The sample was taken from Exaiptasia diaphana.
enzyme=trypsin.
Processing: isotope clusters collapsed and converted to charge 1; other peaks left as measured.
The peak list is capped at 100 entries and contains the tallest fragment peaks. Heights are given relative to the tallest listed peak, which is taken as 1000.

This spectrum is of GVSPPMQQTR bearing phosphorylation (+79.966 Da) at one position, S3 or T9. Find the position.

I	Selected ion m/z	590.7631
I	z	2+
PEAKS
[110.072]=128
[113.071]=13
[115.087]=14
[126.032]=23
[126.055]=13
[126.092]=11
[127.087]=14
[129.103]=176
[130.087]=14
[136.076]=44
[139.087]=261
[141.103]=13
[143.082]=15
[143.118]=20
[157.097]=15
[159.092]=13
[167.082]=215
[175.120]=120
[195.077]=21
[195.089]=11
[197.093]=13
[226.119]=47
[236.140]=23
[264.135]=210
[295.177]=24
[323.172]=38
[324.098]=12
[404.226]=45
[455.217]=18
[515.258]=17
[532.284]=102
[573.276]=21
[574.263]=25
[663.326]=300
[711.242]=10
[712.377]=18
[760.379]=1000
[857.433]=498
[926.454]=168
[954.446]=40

Putting the modification on S3 matches y5 at 663.326, y6 at 760.379 and y7 at 857.433; putting it on T9 does not. The modification is placed on S3, which gives GVS(ph)PPMQQTR.

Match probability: 99%
Peaks accounted for:
129.103 → a2
139.087 → b2-H2O
157.097 → b2
175.120 → y1
226.119 → b3-H3PO4
323.172 → b4-H3PO4
324.098 → b3
404.226 → y3
515.258 → y4-NH3
532.284 → y4
663.326 → y5
760.379 → y6
857.433 → y7
926.454 → y8-H3PO4